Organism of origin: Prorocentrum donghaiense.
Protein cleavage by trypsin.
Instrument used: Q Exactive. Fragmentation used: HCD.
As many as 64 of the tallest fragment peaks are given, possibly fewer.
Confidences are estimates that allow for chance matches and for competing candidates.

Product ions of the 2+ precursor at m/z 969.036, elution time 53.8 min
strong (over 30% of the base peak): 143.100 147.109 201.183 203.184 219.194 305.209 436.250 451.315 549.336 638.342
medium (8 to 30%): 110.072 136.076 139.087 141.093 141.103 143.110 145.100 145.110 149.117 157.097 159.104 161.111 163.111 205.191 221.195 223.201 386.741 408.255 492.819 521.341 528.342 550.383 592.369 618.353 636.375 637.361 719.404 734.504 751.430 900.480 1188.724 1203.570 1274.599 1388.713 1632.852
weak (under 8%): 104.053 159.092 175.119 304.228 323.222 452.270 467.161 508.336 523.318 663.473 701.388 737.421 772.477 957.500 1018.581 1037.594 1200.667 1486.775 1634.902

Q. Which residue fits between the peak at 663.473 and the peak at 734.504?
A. Subtraction gives 71.031, which matches the residue mass of alanine (A) (71.037).

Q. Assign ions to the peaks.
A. y1 (451.32), y2 (550.38), y3 (663.47), y4 (734.50), y7 (1037.59), y8 (1200.67), y10 (1388.71), y11(2+) (751.43), b1 (436.25), b2 (549.34), b3 (636.38), b4 (737.42), b5 (900.48), b6 (957.50), b8 (1203.57), b9 (1274.60), b11 (1486.78), b3-18 (618.35), b4-18 (719.40), a1 (408.26), a2 (521.34), internal YGMD (467.16), imm M (104.05), imm Y (136.08), whole tag (305.21)

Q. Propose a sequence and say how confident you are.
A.
- (itraq8)-MISTYGMDALVK(itraq8) [99%]

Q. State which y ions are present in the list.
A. y1, y2, y3, y4, y7, y8, y10 and y11.

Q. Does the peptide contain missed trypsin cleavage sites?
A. Missed cleavages: none.

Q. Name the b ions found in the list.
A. b1, b2, b3, b4, b5, b6, b8, b9 and b11.

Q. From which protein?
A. 60S acidic ribosomal protein P1 (PCOR1329_LOCUS34734, A0ABN9T1T1, Prorocentrum cordatum), residues 60 to 71.